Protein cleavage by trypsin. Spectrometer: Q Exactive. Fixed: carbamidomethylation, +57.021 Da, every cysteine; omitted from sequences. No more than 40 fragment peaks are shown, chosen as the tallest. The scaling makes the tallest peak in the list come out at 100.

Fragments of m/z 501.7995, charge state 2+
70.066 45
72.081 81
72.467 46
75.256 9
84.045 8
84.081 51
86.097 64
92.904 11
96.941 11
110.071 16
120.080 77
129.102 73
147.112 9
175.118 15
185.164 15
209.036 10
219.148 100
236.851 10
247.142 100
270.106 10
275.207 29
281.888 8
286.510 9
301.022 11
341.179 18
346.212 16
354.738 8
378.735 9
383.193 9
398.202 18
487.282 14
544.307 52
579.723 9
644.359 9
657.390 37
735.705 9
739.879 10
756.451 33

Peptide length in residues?
9 residues.

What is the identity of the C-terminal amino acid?
Lysine [K].

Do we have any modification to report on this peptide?
No, nothing to report.

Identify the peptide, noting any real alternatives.
VFVIGPDKK
How sure: confident
Alternatives: none

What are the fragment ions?
147.112: y1; 275.207: y2; 487.282: y4; 544.307: y5; 657.390: y6; 756.451: y7; 378.735: y7 2+; 247.142: b2; 346.212: b3; 129.102: y1-H2O; 219.148: a2; 270.106: internal GPD; 341.179: internal PDK; 383.193: internal IGPD; 398.202: internal GPDK; 70.066: immonium P; 72.081: immonium V; 84.081: immonium K-NH3; 86.097: immonium L/I; 120.080: immonium F

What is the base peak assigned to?
The ion a2 accounts for m/z 219.148: the first 2 residues (VF), charge 1+, minus CO.